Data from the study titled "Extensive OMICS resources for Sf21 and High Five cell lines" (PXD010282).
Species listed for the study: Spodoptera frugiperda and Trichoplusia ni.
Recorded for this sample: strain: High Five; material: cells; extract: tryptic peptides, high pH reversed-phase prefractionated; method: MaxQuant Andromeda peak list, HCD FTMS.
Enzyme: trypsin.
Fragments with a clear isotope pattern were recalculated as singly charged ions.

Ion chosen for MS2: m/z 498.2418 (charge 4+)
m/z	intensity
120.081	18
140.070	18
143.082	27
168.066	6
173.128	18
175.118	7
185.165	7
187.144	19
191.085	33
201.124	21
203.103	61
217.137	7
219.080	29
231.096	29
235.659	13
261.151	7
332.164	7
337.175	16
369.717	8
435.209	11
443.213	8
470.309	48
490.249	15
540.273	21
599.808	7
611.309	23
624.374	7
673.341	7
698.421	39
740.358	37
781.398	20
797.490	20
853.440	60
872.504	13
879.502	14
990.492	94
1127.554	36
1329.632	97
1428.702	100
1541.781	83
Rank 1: TESMLVMAHHLEAPHMR
Assignment confidence: secure
Error: -0.1 ppm | Share of listed intensity explained: 66% | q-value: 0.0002 | Neutral mass: 1988.938 Da
Fragment annotation:
1428.702: y12
1329.632: y11
990.492: y8
1541.781: y13
203.103: a2
853.440: y7
740.358: y6
1127.554: y9
191.085: int SM-CO
219.080: int SM
231.096: b2
611.309: y5
540.273: y4
443.213: y3
175.118: y1
599.808: y10(2+)
332.164: int SML